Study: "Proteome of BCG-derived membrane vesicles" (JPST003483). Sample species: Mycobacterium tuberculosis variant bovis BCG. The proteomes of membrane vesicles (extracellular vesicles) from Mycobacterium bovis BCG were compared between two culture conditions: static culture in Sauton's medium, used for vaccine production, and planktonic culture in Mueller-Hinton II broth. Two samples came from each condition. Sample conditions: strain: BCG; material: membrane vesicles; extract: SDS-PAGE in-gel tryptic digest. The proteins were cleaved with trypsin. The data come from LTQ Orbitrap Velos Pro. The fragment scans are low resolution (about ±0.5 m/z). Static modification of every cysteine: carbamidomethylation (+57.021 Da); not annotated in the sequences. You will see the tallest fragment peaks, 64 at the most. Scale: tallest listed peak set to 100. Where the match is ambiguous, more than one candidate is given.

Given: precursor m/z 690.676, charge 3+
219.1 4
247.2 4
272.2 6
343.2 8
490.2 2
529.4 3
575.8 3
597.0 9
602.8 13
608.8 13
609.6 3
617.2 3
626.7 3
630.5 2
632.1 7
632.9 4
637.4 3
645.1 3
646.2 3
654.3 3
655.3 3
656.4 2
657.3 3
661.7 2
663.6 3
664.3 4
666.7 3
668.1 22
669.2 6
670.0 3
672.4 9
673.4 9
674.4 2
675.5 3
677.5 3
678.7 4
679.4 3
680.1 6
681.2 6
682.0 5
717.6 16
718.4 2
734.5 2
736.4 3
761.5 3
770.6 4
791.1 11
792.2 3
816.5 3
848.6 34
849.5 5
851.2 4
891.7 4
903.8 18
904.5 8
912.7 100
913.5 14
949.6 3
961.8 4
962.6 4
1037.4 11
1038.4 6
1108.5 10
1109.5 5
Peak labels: 664.3 y5 | 597.0 y9++ | 668.1 y11++ +AA | 717.6 y12++ +V | 791.1 y13++ +F | 848.6 y14++ +D | 912.7 y15++ +Q | 608.8 y15+++ | 247.2 b2 +FV | 490.2 b4 +QD | 637.4 b5 +F | 736.4 b6 +V | 654.3 b11++ | 272.2 y2-H2O | 602.8 y15-H2O+++ | 219.1 a2 | 903.8 y15-H2O++ or y15-NH3++
ID: FVQDFVAAWDKVM(ox)NLDR, probability 0.99
Chemical formula: C94H140N24O27S; Calculated monoisotopic mass: 2069.0040 Da; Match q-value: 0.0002; Taxon: Mycobacterium tuberculosis; Stretches of unproven order: F1-V2, W9-K11, M13-R17